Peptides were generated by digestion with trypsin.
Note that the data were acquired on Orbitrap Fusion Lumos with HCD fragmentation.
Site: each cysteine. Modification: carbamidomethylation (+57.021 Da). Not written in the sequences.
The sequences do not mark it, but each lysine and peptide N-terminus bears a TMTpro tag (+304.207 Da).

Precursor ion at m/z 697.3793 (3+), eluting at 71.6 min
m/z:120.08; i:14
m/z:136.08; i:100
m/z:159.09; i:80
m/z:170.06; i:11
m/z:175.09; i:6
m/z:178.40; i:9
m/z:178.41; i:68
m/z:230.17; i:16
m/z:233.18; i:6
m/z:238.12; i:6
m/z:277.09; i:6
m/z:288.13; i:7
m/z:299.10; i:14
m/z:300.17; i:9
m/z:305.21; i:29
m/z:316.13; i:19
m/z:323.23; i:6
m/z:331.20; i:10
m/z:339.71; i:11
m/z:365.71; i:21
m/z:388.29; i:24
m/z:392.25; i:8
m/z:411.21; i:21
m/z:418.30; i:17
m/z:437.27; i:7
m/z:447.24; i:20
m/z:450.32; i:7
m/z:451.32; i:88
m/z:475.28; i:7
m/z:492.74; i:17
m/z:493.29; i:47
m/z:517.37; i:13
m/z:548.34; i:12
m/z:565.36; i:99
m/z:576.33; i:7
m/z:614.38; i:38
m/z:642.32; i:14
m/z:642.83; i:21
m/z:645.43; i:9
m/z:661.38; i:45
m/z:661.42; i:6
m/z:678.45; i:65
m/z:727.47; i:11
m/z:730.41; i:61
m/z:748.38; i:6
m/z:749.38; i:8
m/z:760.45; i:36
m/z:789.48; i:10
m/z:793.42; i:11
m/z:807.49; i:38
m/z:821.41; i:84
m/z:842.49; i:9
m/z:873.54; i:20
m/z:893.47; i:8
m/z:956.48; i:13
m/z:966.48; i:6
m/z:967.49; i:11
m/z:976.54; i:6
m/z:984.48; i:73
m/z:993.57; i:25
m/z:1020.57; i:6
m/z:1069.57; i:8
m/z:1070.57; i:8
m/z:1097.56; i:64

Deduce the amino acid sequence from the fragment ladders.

From precursor m/z 697.3793 and charge 3+, the neutral mass comes to 2089.116 Da.

The y ions, taken from the C-terminus, build up from water plus a proton (19.018):
y1 451.32: +432.30 = K(+304.21)
y2 565.36: +114.04 = N
y3 678.45: +113.09 = L/I
y4 807.49: +129.04 = E
y5 993.57: +186.08 = W
Difference between MH+ and the last y ion: 1096.55 = a stretch of undetermined residues

b ions, from the N-terminus, starting at a proton (1.007):
b1 392.25: +391.24 = S with the terminal +304.21
b2 493.29: +101.04 = T
b4 661.38: +168.09 = a mass that would fit A + P
b5 821.41: +160.03 = C(+57.02)
b6 984.48: +163.07 = Y
b7 1097.56: +113.08 = L/I

From these steps alone: ST<gap 168.09>CYLWELNK. Mass does not tell L from I, so L stands for either.

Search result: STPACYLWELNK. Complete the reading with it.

The gap of 168.09 is PA, calculated 168.090.
Calculated mass 2089.116 Da; observed 2089.116 Da.

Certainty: confident, 99%
Fragment annotation: Y immonium at 136.08; W immonium at 159.09; internal WE-CO at 288.13; internal LW at 300.17; tag ion at 305.21; internal WE at 316.13; b1 at 392.25; y1 at 451.32; b2-H2O at 475.28; b2 at 493.29; y2-NH3 at 548.34; y2 at 565.36; b4 at 661.38; y3-NH3 at 661.42; y3 at 678.45; y4-H2O at 789.48; a5 at 793.42; y4 at 807.49; b5 at 821.41; a6 at 956.48; y5-NH3 at 976.54; b6 at 984.48; y5 at 993.57; a7 at 1069.57; a7 isotope at 1070.57; b7 at 1097.56